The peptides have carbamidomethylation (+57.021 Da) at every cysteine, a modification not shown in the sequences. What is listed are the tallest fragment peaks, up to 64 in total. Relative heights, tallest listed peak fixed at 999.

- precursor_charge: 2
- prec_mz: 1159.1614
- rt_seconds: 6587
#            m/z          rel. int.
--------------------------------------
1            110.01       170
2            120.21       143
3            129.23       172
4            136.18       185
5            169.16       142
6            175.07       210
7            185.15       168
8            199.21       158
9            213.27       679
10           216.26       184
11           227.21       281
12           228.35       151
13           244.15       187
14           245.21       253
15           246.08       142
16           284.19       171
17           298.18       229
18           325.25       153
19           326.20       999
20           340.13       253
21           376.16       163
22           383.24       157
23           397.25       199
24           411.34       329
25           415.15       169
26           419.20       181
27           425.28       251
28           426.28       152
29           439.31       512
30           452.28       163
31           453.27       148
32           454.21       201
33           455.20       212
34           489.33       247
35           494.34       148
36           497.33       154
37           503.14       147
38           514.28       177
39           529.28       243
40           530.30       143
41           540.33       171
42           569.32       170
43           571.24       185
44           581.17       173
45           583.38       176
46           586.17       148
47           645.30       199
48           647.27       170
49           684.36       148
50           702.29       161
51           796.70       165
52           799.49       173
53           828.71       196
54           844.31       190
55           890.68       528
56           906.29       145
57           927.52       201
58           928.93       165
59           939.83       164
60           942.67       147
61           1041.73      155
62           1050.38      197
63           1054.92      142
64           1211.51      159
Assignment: VLIIVPETLQHQWLVEMLR (confidence 0.90)
Molecular formula: C108H177N27O27S
Theoretical neutral mass: 2316.3028 Da
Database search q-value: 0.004
Residues whose order the peaks leave open: V1-L2, P6-Q10, H11-L14, V15-E16, M17-L18
Explained peaks:
175.07 → y1+
419.20 → y3+
647.27 → y5+
1211.51 → y9+
890.68 → y14++
213.27 → b2+
326.20 → b3+
439.31 → b4+
185.15 → a2+
298.18 → a3+
411.34 → a4+
110.01 → immonium H

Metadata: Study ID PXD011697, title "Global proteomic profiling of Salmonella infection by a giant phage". Species: Salmonella phage SPN3US. Recorded for this sample: material: cells; medium: M9CA medium with glucose. The protease here was trypsin. The experiment used Orbitrap Fusion Lumos as its mass spectrometer. Expect fragment mass errors of up to 0.5 m/z.